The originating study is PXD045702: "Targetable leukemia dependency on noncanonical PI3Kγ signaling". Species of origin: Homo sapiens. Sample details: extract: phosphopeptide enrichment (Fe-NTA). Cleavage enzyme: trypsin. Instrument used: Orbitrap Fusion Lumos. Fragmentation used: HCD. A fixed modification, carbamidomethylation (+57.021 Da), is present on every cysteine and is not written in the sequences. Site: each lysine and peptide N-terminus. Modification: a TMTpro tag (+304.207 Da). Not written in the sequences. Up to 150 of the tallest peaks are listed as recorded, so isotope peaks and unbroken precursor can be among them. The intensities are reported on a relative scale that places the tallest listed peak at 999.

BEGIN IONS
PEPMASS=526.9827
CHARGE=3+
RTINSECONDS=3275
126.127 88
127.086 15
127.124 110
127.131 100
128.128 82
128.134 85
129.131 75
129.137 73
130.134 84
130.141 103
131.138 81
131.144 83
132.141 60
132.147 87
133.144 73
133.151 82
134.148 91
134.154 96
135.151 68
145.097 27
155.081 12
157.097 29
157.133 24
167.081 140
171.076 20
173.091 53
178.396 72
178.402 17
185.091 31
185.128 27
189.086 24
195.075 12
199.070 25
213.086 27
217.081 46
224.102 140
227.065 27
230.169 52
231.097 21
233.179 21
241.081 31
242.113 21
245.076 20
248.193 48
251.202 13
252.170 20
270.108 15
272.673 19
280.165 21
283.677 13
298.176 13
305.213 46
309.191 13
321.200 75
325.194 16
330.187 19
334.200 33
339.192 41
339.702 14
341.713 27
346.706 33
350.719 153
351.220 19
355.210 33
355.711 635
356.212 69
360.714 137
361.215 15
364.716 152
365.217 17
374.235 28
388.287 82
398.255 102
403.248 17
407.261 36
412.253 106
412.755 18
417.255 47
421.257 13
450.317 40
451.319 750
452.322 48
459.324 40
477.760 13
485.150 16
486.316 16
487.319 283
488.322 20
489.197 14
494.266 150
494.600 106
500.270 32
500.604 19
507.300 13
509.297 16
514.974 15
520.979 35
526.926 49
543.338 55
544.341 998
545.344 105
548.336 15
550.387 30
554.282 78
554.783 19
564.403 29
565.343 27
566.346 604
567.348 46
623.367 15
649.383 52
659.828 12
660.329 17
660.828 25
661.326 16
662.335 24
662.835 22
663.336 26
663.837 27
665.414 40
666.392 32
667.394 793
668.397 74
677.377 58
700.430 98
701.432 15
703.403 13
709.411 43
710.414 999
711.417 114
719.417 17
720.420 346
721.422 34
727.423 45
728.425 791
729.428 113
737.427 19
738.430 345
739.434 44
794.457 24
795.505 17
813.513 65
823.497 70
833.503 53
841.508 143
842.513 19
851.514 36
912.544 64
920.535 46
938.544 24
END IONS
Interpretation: S(-h2o)LGPSLATDK [fairly confident, 90%]
Elemental formula: C58[13C]14H121N13[15N]4O21
Theoretical neutral mass: 1577.9274 Da
Precursor error: -0.7 ppm
Explained intensity: 75%
Protein match: Thioredoxin-related transmembrane protein 1 (TMX1, Q9H3N1)
Residues: 270-279
Protein's organism: Homo sapiens
Precursor neutral mass: 1577.926 Da
Interpreted peaks: b5-18 at 710.41 | b3 at 544.34 | y3 at 667.39 | b5 at 728.43 | y1 at 451.32 | y2 at 566.35 | y4-18 at 720.42 | y4 at 738.43 | b2 at 487.32 | b6 at 841.51 | internal GPS-18 at 224.10 | internal PS-18 at 167.08 | y4-18(2+) at 360.71 | b5-18+i at 711.42 | b5+i at 729.43 | tag reporter at 127.12 | b3+i at 545.34 | tag reporter at 130.14 | tag reporter at 127.13 | a5 at 700.43 | tag reporter at 134.15 | tag reporter at 134.15 | tag reporter at 126.13 | tag reporter at 132.15 | tag reporter at 128.13 | tag reporter at 130.13 | tag reporter at 131.14 | tag reporter at 133.15 | tag reporter at 128.13 | tag reporter at 131.14 | tag reporter at 129.13 | y3+i at 668.40 | tag reporter at 129.14 | tag reporter at 133.14 | b6-18 at 823.50 | tag reporter at 135.15 | a6 at 813.51 | b7 at 912.54 | tag reporter at 132.14 | y5-18 at 833.50 | internal AT at 173.09 | y3-18 at 649.38 | y1+i at 452.32 | y5-18(2+) at 417.26 | internal TD at 217.08 | y6-18 at 920.54 | cleaved tag at 305.21 | y2+i at 567.35 | y4+i at 739.43 | a2 at 459.32 | y5 at 851.51 | precursor-18(3+) at 520.98 | y4-18+i at 721.42 | y3(2+) at 334.20 | internal PS at 185.09 | internal PS-28 at 157.10 | b1 at 374.24 | internal AT-28 at 145.10 | internal LA at 185.13 | internal TD-18 at 199.07 | internal TD-28 at 189.09 | y6 at 938.54 | internal LA-28 at 157.13 | internal GPS at 242.11 | internal PSL-18 at 280.17 | b2+i at 488.32 | b6+i at 842.51 | y3-18(2+) at 325.19 | y7-18(2+) at 509.30 | y2-18 at 548.34 | a5+i at 701.43 | y4-18(2+)+i at 361.22 | internal GP-28 at 127.09 | y2(2+) at 283.68 | internal PSL at 298.18 | internal GP at 155.08